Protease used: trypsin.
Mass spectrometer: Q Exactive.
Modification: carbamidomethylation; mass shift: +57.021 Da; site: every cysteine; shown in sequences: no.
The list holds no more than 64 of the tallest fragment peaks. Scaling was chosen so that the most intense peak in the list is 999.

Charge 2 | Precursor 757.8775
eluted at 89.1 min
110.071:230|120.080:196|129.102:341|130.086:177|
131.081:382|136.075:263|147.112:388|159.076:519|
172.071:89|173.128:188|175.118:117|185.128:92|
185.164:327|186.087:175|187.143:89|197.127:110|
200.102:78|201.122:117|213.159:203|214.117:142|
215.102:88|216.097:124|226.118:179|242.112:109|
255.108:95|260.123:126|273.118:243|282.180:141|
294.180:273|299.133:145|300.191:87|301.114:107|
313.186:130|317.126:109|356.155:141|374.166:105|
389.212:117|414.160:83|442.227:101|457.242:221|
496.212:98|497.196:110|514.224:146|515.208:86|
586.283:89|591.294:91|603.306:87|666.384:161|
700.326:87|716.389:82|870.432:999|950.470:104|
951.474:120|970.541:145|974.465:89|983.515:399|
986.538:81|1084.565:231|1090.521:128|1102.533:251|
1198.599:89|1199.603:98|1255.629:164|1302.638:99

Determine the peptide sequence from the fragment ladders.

Since the precursor at m/z 757.8775 has charge 2+, its neutral mass is 1513.740 Da.

y ions read from the C-terminal end; the starting point is water plus a proton (19.018):
y1 147.112: +128.094 = K
y2 294.180: +147.068 = F
y3 457.242: +163.062 = Y
y4 586.283: +129.041 = E
y5 700.326: +114.043 = N
y7 870.432: +170.106 = perhaps A + V, or G + L/I (order unknown)
y8 983.515: +113.083 = L/I
y9 1084.565: +101.050 = T
y10 1198.599: +114.034 = N
y11 1255.629: +57.030 = G
End of the y ladder to MH+: 259.12 = perhaps C(+57.02) + V, or K + M, or M + Q (order unknown)

b series | from N-terminus | start H+ (1.007):
b2 159.076: +158.069 = perhaps A + S, or G + T (order unknown)
b3 260.123: +101.047 = T

Sequence with mass gaps: (158.069 Da)TGNTL(170.106 Da)NEYFK. Leu and Ile weigh the same, so both are written L.

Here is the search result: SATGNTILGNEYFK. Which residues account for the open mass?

SA weighs 158.069, for the gap of 158.069.
LG weighs 170.106, for the gap of 170.106.
Peptide mass: 1513.741 Da (calculated).

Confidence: almost certain, 99%
Explained peaks: 120.080 Imm-F, 129.102 y1-H2O, 130.086 y1-NH3, 131.081 a2, 136.075 Imm-Y, 147.112 y1, 159.076 b2, 172.071 internal-GN, 216.097 internal-NT, 242.112 b3-H2O, 255.108 internal-TGN-H2O, 260.123 b3, 273.118 internal-TGN, 294.180 y2, 299.133 b4-H2O, 301.114 internal-GNE, 374.166 internal-TGNT, 414.160 b5-NH3, 457.242 y3, 514.224 b6-H2O, 515.208 b6-NH3, 586.283 y4, 591.294 y10-NH3^2, 700.326 y5, 870.432 y7, 983.515 y8, 1084.565 y9, 1198.599 y10, 1199.603 y10 M+1, 1255.629 y11